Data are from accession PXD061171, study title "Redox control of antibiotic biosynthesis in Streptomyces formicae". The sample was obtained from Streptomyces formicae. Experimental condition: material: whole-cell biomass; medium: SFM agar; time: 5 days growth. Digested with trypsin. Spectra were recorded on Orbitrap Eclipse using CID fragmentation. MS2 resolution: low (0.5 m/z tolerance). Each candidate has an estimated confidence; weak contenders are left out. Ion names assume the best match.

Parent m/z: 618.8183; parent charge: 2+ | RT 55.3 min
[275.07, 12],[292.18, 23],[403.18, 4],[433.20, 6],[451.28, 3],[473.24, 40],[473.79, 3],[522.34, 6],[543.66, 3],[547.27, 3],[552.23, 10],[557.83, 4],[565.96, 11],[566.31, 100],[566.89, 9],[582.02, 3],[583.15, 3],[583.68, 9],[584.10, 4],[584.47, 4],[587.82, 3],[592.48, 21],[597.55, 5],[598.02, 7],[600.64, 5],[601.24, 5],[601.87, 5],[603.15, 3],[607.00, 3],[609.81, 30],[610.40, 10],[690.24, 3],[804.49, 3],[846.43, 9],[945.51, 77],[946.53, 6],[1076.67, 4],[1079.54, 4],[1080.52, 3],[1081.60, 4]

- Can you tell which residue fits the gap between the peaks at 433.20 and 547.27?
  The difference is 114.07, which corresponds to asparagine (N), residue mass 114.04.

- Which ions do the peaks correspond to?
  292.18 y2, 690.24 y6, 804.49 y7, 433.20 b2, 547.27 b3, 846.43 b6, 945.51 b7, 275.07 y2-NH3, 609.81 parent-H2O^2, 946.53 b7 M+1

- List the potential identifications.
  1. (tmtpro)-GANQGNVWS: 0.95

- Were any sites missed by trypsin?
  No site was missed.

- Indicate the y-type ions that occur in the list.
  y2, y6 and y7.

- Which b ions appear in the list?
  b2, b3, b6 and b7.